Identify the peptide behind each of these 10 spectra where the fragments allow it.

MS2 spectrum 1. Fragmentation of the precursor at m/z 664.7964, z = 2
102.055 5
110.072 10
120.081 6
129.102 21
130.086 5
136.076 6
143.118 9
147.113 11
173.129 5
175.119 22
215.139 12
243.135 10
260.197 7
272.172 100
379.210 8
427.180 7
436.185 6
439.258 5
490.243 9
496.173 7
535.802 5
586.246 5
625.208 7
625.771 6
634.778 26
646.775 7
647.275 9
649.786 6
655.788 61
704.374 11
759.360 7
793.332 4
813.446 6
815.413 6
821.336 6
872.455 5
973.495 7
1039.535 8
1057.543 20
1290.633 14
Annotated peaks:
175.119 → y_1
379.210 → y_3
704.374 → y_6
496.173 → b_4
821.336 → b_7
490.243 → y_4-H2O
815.413 → y_7-H2O
173.129 → a_2
655.788 → prec-H2O++
102.055 → imm E
120.081 → imm F
Possible sequences:
1. SLQEEPVEGFR plus a calcium ion in place of two protons (+37.947 Da), site not determined (prob. 0.90)
Neutral mass: 1327.578 Da

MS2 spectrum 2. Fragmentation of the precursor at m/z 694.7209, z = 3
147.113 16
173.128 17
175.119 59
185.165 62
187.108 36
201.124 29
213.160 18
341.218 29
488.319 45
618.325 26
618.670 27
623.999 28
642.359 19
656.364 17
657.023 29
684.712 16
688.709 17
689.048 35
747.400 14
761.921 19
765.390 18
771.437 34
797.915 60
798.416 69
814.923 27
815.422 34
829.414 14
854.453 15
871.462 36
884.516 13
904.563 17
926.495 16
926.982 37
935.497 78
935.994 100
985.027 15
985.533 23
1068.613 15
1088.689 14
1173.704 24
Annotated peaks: nothing assigned
Possible sequences: no reliable match
Neutral mass: 2081.141 Da

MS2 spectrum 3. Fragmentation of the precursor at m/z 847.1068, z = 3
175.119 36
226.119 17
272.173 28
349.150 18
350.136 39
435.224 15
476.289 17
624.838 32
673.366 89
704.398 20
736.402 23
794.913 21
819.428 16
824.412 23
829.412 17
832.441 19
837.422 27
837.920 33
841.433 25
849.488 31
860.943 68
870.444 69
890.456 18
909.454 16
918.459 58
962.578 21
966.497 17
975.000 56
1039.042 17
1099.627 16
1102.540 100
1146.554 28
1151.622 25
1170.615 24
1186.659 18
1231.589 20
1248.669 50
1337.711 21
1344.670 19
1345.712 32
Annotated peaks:
175.119 → y_1
272.173 → y_2
736.402 → y_6
849.488 → y_7
962.578 → y_8
1099.627 → y_9
1186.659 → y_10
832.441 → y_14++
860.943 → y_15++
918.459 → y_16++
975.000 → y_17++
1039.042 → y_18++
350.136 → b_3
704.398 → b_6
819.428 → b_7
909.454 → y_16-H2O++
966.497 → y_17-NH3++
841.433 → prec-NH3+++
226.119 → int PQ
Possible sequences:
1. FSDLKLN[+0.9840]GPQDHSHLLYSTIPR (prob. 0.99)
Matched intensity: 44%
Backbone bonds with an ion: 13 of 21
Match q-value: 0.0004
Neutral mass: 2538.299 Da
Order not shown by the fragments: F1-D3, P9-H12, Y17-I20

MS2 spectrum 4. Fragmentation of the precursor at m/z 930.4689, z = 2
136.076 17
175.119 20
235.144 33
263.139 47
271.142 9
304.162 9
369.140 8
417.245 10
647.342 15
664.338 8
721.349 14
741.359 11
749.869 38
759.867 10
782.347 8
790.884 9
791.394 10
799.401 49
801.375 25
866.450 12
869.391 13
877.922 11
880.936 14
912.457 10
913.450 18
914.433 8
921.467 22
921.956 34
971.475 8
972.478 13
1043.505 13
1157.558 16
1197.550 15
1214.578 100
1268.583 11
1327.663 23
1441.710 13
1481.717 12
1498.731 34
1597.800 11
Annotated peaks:
175.119 → y_1
304.162 → y_2
417.245 → y_3
647.342 → y_5
1043.505 → y_9
1157.558 → y_10
1214.578 → y_11
1327.663 → y_12
664.338 → y_12++
1441.710 → y_13
1498.731 → y_14
749.869 → y_14++
1597.800 → y_15
799.401 → y_15++
880.936 → y_16++
263.139 → b_2
1197.550 → y_11-NH3
1481.717 → y_14-NH3
741.359 → y_14-NH3++
790.884 → y_15-NH3++
913.450 → b_9-H2O
914.433 → b_9-NH3
235.144 → a_2
921.467 → prec-H2O++
921.956 → prec-NH3++
271.142 → int VGN
136.076 → imm Y
Possible sequences:
1. VYVGNLGNNGN[-17.0265]KTELER (prob. 0.50)
2. VYVGNLGNN[-17.0265]GNKTELER (prob. 0.20)
3. none of these (prob. 0.30)
The fragments leave the site open.
Neutral mass: 1858.923 Da

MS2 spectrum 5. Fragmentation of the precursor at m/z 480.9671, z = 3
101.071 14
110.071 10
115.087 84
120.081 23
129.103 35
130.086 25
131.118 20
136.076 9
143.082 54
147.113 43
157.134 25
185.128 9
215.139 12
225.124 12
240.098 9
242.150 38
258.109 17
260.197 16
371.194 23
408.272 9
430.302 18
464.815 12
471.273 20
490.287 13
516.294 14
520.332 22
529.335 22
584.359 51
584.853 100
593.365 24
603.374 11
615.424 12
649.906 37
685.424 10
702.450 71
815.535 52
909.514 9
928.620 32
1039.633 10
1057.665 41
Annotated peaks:
147.113 → y_1
260.197 → y_2
430.302 → y_4
615.424 → y_5
702.450 → y_6
815.535 → y_7
408.272 → y_7++
928.620 → y_8
464.815 → y_8++
1057.665 → y_9
529.335 → y_9++
593.365 → y_10++
649.906 → y_11++
685.424 → y_12++
143.082 → b_2
129.103 → y_1-H2O
130.086 → y_1-NH3
520.332 → y_9-H2O++
584.359 → y_10-H2O++
584.853 → y_10-NH3++
115.087 → a_2
157.134 → int AL-CO
185.128 → int AL
240.098 → int QE-H2O
242.150 → int LQ
258.109 → int QE
371.194 → int LQE
101.071 → imm Q
Possible sequences:
1. AALQELLSK[+57.0215]GLIK (prob. 0.75)
2. none of these (prob. 0.25)
Neutral mass: 1439.879 Da

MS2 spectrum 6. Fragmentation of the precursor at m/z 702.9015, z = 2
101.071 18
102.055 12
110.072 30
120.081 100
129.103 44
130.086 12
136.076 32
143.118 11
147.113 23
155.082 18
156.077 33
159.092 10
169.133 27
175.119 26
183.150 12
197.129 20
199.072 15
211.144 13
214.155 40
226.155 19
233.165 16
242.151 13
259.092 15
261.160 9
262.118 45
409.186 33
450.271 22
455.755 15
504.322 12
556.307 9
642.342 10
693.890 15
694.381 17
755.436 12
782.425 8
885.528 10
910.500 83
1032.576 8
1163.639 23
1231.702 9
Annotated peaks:
156.077 → y_1
556.307 → y_5
910.500 → y_9
455.755 → y_9++
1163.639 → y_12
242.151 → b_2
1231.702 → b_13-H2O
101.071 → a_1
214.155 → a_2
693.890 → prec-H2O++
694.381 → prec-NH3++
110.072 → imm H
Possible sequences:
1. QIGPVPGSLSSLLH (prob. 0.55)
2. none of these (prob. 0.45)
Neutral mass: 1403.788 Da

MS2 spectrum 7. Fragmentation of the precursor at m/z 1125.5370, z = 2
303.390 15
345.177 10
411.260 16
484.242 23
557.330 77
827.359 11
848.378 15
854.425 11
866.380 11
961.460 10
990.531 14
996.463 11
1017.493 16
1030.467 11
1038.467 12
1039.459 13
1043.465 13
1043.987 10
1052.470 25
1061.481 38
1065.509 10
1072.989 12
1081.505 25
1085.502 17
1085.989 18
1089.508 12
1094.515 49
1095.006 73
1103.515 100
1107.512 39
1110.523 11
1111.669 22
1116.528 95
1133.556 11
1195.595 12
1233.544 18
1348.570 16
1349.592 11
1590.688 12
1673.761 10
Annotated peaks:
484.242 → y_4
854.425 → y_7
1195.595 → y_10
1348.570 → y_11
1590.688 → y_13
345.177 → b_3
827.359 → b_14++
1052.470 → b_18++
1673.761 → y_14-H2O
1072.989 → y_18-H2O++
1043.465 → b_18-H2O++
1116.528 → prec-H2O++
Possible sequences:
1. SKELTTEIDNNIEQISSYK, carrying a potassium ion in place of a proton (+37.956 Da) at an undetermined site (prob. 0.40)
2. none of these (prob. 0.60)
Neutral mass: 2249.059 Da

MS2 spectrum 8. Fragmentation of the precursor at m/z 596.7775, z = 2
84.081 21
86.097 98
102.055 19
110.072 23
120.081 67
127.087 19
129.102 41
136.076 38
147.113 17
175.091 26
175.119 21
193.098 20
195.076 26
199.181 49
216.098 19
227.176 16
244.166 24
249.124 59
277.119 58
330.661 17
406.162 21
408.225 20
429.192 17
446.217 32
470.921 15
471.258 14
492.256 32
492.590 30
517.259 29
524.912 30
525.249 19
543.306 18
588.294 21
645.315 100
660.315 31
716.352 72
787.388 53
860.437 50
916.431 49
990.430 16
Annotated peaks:
175.119 → y_1
446.217 → y_3
517.259 → y_4
588.294 → y_5
645.315 → y_6
716.352 → y_7
787.388 → y_8
916.431 → y_9
277.119 → b_2
406.162 → b_3
429.192 → y_3-NH3
249.124 → a_2
102.055 → imm E
120.081 → imm F
Possible sequences:
1. FEEAAGAAPC[+71.0371]R (prob. 0.75)
2. none of these (prob. 0.25)
Neutral mass: 1191.540 Da

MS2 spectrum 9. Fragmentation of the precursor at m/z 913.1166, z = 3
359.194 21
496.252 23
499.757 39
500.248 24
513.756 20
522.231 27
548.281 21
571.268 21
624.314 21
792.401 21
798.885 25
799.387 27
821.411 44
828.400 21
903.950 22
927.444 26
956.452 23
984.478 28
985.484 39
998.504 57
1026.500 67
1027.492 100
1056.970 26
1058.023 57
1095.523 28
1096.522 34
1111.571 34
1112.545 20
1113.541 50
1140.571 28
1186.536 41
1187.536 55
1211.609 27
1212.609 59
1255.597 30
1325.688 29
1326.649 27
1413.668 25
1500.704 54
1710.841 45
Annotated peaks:
828.400 → y_6
956.452 → y_7
1027.492 → y_8
1140.571 → y_9
1255.597 → y_10
1326.649 → y_11
1413.668 → y_12
1500.704 → y_13
1710.841 → y_15
522.231 → b_4
927.444 → b_7
1026.500 → b_8
513.756 → b_8++
798.885 → b_14++
998.504 → a_8
359.194 → int ISSA
799.387 → b_14++ M+1
Possible sequences:
1. RYSDKYNVPISSADIAQNQEFYK isolated at M+1 (prob. 0.99)
Matched intensity: 45%
Backbone bonds with an ion: 11 of 22
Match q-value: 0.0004
Neutral mass: 2736.328 Da (M+1 peak)
Order not shown by the fragments: R1-D4, K5-N7, P9-I10, N18-K23

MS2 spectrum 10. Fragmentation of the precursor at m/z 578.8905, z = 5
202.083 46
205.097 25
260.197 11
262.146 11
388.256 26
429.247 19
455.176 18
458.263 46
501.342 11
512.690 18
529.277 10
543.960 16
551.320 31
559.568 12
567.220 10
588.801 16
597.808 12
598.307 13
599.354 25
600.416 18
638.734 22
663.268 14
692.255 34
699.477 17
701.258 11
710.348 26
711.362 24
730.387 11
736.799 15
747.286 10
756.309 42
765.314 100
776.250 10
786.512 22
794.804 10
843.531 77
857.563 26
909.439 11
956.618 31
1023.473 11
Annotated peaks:
260.197 → y_2
388.256 → y_4
551.320 → y_5
909.439 → y_8
1023.473 → y_9
597.808 → b_10++
711.362 → b_12++
588.801 → b_10-H2O++
598.307 → b_10++ M+1
Possible sequences:
1. KNNHHLFTTTINLNSMNDGWYGALK isolated at M+1 (prob. 0.80)
2. none of these (prob. 0.20)
Neutral mass: 2889.416 Da (M+1 peak)

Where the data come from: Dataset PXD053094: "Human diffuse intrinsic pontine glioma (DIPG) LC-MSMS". Species: Homo sapiens. Sample details: material: anti-Flag immunoprecipitate from whole-cell lysate; extract: Flag affinity pull-down, SDS-PAGE gel bands. Proteolysis was carried out with trypsin. Setup: Q Exactive HF, HCD.